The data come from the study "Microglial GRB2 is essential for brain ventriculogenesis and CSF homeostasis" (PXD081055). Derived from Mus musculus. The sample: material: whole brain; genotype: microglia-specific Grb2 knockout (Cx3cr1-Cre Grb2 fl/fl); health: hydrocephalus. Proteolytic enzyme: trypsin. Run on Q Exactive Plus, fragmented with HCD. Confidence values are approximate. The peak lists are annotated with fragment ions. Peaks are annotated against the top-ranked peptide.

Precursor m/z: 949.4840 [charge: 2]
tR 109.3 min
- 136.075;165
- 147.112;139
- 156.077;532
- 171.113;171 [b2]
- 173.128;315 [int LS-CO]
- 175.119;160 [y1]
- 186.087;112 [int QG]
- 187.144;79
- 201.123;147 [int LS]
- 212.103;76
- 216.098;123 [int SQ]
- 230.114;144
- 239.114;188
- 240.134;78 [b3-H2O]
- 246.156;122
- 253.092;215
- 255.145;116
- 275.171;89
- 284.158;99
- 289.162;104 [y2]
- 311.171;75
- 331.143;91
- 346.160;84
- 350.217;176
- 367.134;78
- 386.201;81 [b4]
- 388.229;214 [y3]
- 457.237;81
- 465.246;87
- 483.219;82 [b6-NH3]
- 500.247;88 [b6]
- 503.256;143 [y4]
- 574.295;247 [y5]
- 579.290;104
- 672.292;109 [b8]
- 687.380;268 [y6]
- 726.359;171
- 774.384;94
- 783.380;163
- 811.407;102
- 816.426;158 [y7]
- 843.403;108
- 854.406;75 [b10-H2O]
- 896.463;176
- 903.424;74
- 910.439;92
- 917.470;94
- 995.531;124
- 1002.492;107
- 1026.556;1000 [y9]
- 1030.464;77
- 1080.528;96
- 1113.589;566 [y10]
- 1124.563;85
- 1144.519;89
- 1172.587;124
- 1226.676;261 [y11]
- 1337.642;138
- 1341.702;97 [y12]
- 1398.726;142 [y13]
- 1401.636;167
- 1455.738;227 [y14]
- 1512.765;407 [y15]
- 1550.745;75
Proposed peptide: LGSQGGGDLSPLELADVNR
Confidence: 99%
Molecular formula: C79H132N24O30; Cleavages seen: 15 of 18; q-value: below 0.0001; Source protein: Protein FAM234B (Fam234b, Q8BYI8); Protein's organism: Mus musculus; Precursor neutral mass: 1896.953 Da; Residues whose order the peaks leave open: L1-G2, S3-Q4, P11-L12